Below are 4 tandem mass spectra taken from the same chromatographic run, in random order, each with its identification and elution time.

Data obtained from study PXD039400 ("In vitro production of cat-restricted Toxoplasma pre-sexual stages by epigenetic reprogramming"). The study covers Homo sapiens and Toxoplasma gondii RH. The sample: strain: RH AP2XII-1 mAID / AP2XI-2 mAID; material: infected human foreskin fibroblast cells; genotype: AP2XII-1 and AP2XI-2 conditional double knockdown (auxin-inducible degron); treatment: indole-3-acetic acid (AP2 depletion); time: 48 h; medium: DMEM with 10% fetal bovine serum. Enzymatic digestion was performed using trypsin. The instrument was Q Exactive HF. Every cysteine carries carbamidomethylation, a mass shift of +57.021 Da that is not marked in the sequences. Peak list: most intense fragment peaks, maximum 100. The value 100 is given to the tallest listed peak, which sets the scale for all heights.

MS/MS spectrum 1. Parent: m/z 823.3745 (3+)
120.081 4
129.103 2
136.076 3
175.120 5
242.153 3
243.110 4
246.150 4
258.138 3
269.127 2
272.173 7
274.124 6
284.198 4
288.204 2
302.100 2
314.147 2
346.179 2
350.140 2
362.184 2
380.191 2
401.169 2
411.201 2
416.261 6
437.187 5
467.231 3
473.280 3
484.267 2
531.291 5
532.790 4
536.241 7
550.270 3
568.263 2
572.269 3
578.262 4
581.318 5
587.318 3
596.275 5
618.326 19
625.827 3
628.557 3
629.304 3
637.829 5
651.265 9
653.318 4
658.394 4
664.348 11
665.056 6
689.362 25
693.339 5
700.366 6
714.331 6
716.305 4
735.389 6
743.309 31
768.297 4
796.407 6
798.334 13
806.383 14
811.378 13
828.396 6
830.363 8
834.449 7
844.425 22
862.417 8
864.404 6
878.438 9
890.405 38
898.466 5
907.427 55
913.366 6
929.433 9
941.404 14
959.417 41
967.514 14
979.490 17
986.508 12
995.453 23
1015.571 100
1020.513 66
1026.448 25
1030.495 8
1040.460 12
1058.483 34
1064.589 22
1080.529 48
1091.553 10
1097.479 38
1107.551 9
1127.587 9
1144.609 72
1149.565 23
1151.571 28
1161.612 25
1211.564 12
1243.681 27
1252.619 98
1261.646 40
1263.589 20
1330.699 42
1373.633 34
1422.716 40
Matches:
* ELHSEFSEVM[Oxidation]NEIW[Dioxidation]ASDQIR | 90%
Fragment assignments:
175.12  y1
288.20  y2
416.26  y3
531.29  y4
618.33  y5
689.36  y6
907.43  y7
1020.51  y8
1149.57  y9
1263.59  y10
380.19  b3
467.23  b4
596.28  b5
830.36  b7
959.42  b8
1058.48  b9
890.41  y7-NH3
811.38  y13-NH3++
362.18  b3-H2O
578.26  b5-H2O
941.40  b8-H2O
1040.46  b9-H2O
651.27  b11-H2O++
1030.50  a9
120.08  imm. F
RT: 191.9 min

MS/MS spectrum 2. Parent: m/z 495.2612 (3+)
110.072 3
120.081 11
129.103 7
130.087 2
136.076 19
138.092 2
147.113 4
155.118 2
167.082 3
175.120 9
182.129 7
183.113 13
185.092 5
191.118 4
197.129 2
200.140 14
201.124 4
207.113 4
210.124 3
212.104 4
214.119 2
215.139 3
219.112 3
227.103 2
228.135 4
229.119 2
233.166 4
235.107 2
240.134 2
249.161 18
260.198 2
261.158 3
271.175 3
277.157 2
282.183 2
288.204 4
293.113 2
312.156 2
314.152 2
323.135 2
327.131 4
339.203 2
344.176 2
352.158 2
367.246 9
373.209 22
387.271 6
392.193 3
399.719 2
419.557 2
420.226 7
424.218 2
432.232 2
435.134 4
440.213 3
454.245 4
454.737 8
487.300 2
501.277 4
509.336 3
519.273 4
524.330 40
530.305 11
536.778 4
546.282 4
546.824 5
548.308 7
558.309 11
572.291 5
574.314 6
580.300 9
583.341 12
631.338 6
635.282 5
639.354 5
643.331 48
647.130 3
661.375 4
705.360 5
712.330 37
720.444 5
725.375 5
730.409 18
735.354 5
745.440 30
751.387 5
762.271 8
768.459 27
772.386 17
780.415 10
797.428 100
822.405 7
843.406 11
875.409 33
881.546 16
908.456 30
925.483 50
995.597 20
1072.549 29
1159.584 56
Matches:
* QVPSFQGTDHVIR | 99%
Fragment assignments:
175.12  y1
288.20  y2
387.27  y3
524.33  y4
639.35  y5
797.43  y7
925.48  y8
1072.55  y9
536.78  y9++
1159.58  y10
580.30  y10++
228.14  b2
271.18  y2-NH3
780.42  y7-NH3
908.46  y8-NH3
454.25  y8-H2O++
454.74  y8-NH3++
210.12  b2-H2O
200.14  a2
167.08  int. PS-H2O
185.09  int. PS
197.13  int. VP
207.11  int. SF-CO
235.11  int. SF
110.07  imm. H
120.08  imm. F
RT: 62.0 min

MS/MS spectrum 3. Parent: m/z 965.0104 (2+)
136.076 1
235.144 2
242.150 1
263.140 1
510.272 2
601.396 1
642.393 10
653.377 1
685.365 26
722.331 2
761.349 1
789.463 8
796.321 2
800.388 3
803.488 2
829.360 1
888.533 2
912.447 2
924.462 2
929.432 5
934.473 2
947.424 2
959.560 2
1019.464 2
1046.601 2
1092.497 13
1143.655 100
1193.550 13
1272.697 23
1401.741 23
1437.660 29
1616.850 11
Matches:
* AGLASQEEPSAVFPTIVGR | 99%
Fragment assignments:
642.39  y6
789.46  y7
888.53  y8
959.56  y9
1046.60  y10
1143.66  y11
1272.70  y12
1401.74  y13
242.15  b3
510.27  b6-H2O
RT: 162.9 min

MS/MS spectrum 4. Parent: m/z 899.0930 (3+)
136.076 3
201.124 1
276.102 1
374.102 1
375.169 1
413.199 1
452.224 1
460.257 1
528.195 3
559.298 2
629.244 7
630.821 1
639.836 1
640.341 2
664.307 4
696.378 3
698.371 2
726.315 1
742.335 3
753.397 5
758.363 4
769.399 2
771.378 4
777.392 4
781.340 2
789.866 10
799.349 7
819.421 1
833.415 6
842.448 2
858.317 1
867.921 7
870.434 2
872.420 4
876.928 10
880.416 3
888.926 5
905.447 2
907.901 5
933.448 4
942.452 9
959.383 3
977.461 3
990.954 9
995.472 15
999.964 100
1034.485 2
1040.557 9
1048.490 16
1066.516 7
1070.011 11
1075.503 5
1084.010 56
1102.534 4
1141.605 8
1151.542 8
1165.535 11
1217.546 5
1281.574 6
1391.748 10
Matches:
* IAMSRPDVAVTHINCSMDPAYIAY | 99%
Fragment assignments:
559.30  b5
771.38  b7
1040.56  b10
1141.61  b11
639.84  b12++
1391.75  b13
696.38  b13++
753.40  b14++
833.42  b15++
876.93  b16++
942.45  b17++
999.96  b18++
1048.49  b19++
1084.01  b20++
1165.54  b21++
867.92  b16-H2O++
933.45  b17-H2O++
990.95  b18-H2O++
1075.50  b20-NH3++
201.12  int. VT
136.08  imm. Y
640.34  b12++ isotope
RT: 171.3 min